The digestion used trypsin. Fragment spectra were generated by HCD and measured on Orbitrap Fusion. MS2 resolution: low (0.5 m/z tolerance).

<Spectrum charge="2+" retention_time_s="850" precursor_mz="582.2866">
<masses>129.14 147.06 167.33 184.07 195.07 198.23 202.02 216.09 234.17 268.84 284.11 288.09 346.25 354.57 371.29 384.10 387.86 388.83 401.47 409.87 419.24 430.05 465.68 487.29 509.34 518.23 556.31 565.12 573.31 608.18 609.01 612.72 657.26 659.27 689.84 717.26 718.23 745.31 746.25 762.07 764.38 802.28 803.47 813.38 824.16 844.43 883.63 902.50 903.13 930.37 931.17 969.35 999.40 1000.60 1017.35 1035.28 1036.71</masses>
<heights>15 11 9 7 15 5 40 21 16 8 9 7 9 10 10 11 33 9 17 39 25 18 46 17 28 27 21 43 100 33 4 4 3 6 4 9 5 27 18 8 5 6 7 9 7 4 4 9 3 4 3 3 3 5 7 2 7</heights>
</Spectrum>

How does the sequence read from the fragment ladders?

The precursor's neutral mass is 1162.559 Da, given m/z 582.2866 and charge 2+.

With water plus a proton (19.018) as the starting point, the y ladder from the C-terminus reads:
y1 147.06: +128.04 = K/Q
y2 234.17: +87.11 = S
y4 419.24: +185.07 = a gap (could be A + N, or G + K/Q, in either order)
y5 556.31: +137.07 = H
y7 813.38: +257.07 = a gap (could be A + W, or E + K/Q, or R + T, in either order)
y8 969.35: +155.97 = R
MH+ exceeds the last y ion by 194.22, corresponding to a gap (could be G + H, or P + P, in either order)

We read the b series from the N-terminus, starting from a proton (1.007):
b2 195.07: +194.06 = a gap (could be G + H, or P + P, in either order)
b? 608.18: +413.11 = an unread stretch
b? 745.31: +137.13 = H
b? 802.28: +56.97 = G
b? 930.37: +128.09 = K/Q
b? 1017.35: +86.98 = S
What is left from the last b ion to MH+ less water: 128.21 = K/Q

Putting the steps together: [194.06]R[257.07]HG(K/Q)S(K/Q). This is not a full sequence.

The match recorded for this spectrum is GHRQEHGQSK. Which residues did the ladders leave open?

GH weighs 194.080, for the gap of 194.06.
QE weighs 257.101, for the gap of 257.07.
Calculated mass 1162.559 Da; observed 1162.559 Da.

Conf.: 99%
Peak labels: 129.14 y1-H2O, 147.06 y1, 195.07 b2, 216.09 y2-H2O, 234.17 y2, 419.24 y4, 465.68 b8²⁺, 509.34 b9²⁺, 556.31 y5, 573.31 prec-H2O²⁺, 608.18 b5, 609.01 b5+i, 745.31 b6, 802.28 b7, 813.38 y7, 930.37 b8, 969.35 y8, 999.40 b9-H2O, 1017.35 b9